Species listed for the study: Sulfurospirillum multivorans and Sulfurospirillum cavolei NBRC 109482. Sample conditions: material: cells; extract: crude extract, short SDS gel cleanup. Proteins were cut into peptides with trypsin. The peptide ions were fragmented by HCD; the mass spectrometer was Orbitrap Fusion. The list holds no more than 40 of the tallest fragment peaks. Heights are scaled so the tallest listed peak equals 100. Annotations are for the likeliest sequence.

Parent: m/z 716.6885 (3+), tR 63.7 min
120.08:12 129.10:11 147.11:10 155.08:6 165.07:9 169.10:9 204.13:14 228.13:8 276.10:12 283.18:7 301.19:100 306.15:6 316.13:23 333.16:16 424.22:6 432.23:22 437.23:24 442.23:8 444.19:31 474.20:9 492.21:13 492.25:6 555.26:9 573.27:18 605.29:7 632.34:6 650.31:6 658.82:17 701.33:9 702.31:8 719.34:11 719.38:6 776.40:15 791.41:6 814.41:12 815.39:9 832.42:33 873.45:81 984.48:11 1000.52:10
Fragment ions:
- y1, 147.11
- y2, 204.13
- y3, 301.19
- y4, 432.23
- y6, 632.34
- y7, 719.38
- y8, 776.40
- y9, 873.45
- y9++, 437.23
- y13++, 658.82
- b3, 306.15
- b5, 492.21
- b6, 605.29
- b7, 719.34
- b8, 832.42
- b10, 1000.52
- y1-H2O, 129.10
- y3-H2O, 283.18
- y10-NH3, 984.48
- y10-H2O++, 492.25
- y13-NH3++, 650.31
- b5-H2O, 474.20
- b7-H2O, 701.33
- b7-NH3, 702.31
- b8-H2O, 814.41
- b8-NH3, 815.39
- internal PG, 155.08
- internal PA, 169.10
- internal IN, 228.13
- internal M(+15.99)Q, 276.10
- internal PAM(+15.99), 316.13
- internal PGSSI, 442.23
- internal PAM(+15.99)Q, 444.19
- internal PGSSIM, 573.27
- imm F, 120.08
Match: TGFGEINLPAM(+15.99)QPGSSIMPGK [secure]
Modified residues: oxidation on M11 | Molecular formula: C93H150N24O30S2 | Theoretical neutral mass: 2147.0391 Da | Precursor mass error: +2.1 ppm | Share of listed intensity explained: 93% | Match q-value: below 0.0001 | Precursor neutral mass: 2147.044 Da | Order taken from the database: T1-F3, G4-E5, P9-A10, M11-Q12, S16-I17